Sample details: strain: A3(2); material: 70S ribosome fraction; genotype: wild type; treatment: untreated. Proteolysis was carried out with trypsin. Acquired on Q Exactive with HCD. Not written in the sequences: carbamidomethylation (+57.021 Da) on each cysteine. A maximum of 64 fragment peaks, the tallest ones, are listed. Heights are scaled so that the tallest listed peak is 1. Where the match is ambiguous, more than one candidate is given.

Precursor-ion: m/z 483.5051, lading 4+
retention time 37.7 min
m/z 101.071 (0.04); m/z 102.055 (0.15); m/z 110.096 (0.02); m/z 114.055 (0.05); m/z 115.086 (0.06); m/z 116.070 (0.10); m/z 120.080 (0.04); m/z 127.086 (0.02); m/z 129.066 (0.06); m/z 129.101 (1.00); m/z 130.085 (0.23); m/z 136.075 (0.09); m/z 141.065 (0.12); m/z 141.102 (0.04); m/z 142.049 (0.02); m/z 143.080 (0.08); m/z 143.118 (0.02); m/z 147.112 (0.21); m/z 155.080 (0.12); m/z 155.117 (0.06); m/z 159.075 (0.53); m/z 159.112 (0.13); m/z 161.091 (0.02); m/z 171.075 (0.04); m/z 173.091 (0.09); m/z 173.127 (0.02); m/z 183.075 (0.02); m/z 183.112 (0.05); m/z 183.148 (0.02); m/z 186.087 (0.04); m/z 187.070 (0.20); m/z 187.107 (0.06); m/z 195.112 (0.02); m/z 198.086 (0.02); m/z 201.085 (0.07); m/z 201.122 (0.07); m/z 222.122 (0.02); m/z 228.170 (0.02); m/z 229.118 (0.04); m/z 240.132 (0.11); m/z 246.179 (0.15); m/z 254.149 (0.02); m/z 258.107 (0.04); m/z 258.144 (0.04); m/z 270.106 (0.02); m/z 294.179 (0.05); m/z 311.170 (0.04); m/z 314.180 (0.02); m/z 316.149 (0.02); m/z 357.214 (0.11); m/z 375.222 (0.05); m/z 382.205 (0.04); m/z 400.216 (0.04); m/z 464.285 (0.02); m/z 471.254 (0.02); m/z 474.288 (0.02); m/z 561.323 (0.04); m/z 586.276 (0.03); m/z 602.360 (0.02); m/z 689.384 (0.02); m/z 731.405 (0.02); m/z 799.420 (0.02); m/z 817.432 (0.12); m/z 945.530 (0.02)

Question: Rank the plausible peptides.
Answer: DAAEKAAESLKGAGASVEVK
Confidence: secure

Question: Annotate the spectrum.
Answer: 102.06 -> imm. E; 129.10 -> y1-H2O; 130.09 -> y1-NH3; 147.11 -> y1; 159.08 -> a2; 186.09 -> int. GAG; 187.07 -> b2; 228.17 -> y2-H2O; 240.13 -> int. ASV-H2O; 246.18 -> y2; 258.11 -> b3; 258.14 -> int. ASV; 314.18 -> int. KGAG; 316.15 -> int. SVE; 357.21 -> y3-H2O; 375.22 -> y3; 400.22 -> y9-H2O 2+; 474.29 -> y4; 561.32 -> y5; 586.28 -> b6; 689.38 -> y7; 799.42 -> y9-H2O; 817.43 -> y9; 945.53 -> y10

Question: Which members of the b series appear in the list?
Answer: b2, b3 and b6.

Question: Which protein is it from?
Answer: Large ribosomal subunit protein bL12 (rplL, P41102), residues 108 to 127.

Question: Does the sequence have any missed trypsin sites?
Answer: 2, on the C-terminal side of K5 and K11.

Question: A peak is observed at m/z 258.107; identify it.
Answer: m/z 258.107 is labelled b3, which refers to the first 3 residues (DAA), charge 1+.